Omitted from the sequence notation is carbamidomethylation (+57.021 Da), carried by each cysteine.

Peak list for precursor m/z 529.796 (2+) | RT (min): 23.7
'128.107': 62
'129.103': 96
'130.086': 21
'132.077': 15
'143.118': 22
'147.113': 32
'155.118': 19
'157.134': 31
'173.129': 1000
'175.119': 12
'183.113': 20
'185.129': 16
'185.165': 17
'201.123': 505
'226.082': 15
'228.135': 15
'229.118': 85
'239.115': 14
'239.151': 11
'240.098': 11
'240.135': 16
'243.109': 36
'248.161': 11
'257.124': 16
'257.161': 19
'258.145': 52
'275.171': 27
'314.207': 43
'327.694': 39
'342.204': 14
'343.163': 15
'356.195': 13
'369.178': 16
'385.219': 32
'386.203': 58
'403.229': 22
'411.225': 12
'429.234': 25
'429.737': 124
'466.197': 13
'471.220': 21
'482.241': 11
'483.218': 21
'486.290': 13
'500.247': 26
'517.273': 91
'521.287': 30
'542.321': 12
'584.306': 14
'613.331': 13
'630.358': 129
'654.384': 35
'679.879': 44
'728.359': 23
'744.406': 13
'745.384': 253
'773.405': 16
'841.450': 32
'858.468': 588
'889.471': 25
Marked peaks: y1 (147.113), y2 (275.171), y3 (403.229), y4 (517.273), y5 (630.358), y6 (745.384), y7 (858.468), y7++ (429.737), b2 (201.123), b3 (314.207), b4 (429.234), b5 (542.321), y1-H2O (129.103), y1-NH3 (130.086), y2-H2O (257.161), y2-NH3 (258.145), y3-H2O (385.219), y3-NH3 (386.203), y4-NH3 (500.247), y5-NH3 (613.331), y6-NH3 (728.359), b2-H2O (183.113), b4-H2O (411.225), a2 (173.129), precursor-NH3++ (521.287), int. LN (228.135), int. ID (229.118), int. NQ (243.109), int. QQ (257.124), int. IDL (342.204), int. DLN (343.163), int. LNQ (356.195), int. DLNQ (471.220)
Peptide: TVIDLNQQK
Posterior probability: 0.99
PTMs: none | Monoisotopic mass: 1057.5768 Da | Backbone bonds with an ion: 7 of 8 | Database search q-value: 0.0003 | Residues whose order the peaks leave open: T1-V2

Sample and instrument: Species of origin: Dictyostelium discoideum. O-fucosylated proteins of Dictyostelium discoideum slugs were captured by immunoprecipitation with anti-O-Ser-fucose antibodies. Wild-type AX3 was compared with a spy knockout lacking the O-fucosyltransferase, using three biological replicates with three technical replicates each. Cleavage enzyme: trypsin. MS/MS on Q Exactive Plus, fragmentation by HCD.